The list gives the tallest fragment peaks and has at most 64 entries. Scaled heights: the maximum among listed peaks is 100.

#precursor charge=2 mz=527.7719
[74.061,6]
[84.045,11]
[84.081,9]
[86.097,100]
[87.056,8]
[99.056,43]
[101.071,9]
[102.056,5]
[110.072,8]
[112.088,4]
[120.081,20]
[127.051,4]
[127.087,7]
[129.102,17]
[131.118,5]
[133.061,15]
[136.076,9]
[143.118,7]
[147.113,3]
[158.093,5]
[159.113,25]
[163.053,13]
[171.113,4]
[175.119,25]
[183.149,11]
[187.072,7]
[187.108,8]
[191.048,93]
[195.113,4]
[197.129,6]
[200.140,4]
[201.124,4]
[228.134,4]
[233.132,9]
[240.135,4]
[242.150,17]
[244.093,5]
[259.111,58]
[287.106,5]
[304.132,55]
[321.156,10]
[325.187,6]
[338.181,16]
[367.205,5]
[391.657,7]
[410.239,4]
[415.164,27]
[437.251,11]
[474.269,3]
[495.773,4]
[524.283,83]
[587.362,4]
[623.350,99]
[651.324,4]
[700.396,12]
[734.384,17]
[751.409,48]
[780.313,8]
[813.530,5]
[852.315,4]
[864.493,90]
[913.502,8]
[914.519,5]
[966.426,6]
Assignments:
y1	175.12
y2	338.18
y3	437.25
y4	524.28
y5	623.35
y6	751.41
y7	864.49
b1	191.05
b2	304.13
y1-NH3	158.09
y2-NH3	321.16
y6-NH3	734.38
y6-H2O++	367.21
b2-CH4SO	240.14
b3-NH3	415.16
a1	163.05
prec-CH4SO++	495.77
int. VS-CO	159.11
int. VS	187.11
int. QV-CO	200.14
int. QV	228.13
int. LQ	242.15
Q-NH3 immonium	84.05
L/I immonium	86.10
Q immonium	101.07
R-NH3 immonium	112.09
Y immonium	136.08
Proposed peptide: (carb)-M(ox)LQVSVYR 0.90
PTMs: carbamylation on the N-terminus and oxidation on M1
Measured neutral mass: 1053.529 Da
Residues the ladder does not order: none

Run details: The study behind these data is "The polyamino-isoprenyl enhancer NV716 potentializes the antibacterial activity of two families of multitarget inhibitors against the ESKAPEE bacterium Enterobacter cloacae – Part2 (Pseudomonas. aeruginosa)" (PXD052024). The analysed material came from Pseudomonas aeruginosa BWHPSA046. The sample: strain: PAO1; material: total cell lysate; extract: streptavidin enrichment of desthiobiotin-clicked proteins. Proteins were subjected to digestion with trypsin. Instrument: Q Exactive Plus. The peak lists were processed by MaxQuant, which moves fragments of known charge to their 1+ m/z.